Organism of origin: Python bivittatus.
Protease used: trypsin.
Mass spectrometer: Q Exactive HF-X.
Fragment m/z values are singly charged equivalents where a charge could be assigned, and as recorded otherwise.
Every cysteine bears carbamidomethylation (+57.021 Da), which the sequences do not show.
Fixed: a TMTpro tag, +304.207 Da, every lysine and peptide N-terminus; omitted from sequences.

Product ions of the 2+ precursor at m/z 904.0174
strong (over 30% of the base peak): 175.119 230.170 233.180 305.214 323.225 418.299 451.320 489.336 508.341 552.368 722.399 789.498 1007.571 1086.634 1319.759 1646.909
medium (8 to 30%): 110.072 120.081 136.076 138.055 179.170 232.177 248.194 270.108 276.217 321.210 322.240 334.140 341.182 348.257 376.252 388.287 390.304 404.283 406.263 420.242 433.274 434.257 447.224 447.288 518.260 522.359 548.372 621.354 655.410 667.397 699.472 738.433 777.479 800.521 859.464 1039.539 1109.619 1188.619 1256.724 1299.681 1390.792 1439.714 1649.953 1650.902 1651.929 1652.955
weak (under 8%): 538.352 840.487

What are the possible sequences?
TQSTPGYIFGK
Estimated probability: 99%

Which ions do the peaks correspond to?
ion	m/z
y(1)	451.32
cleaved tag	305.21
y(2)	508.34
b(4)	722.40
y(3)	655.41
b(7)	1039.54
b(3)	621.35
b(1)	406.26
b(9)	1299.68
Imm-F	120.08
Imm-Y	136.08

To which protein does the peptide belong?
Arachidonate 5-lipoxygenase-activating protein (ALOX5AP, A0A9F2MXV9), residues 106 to 116.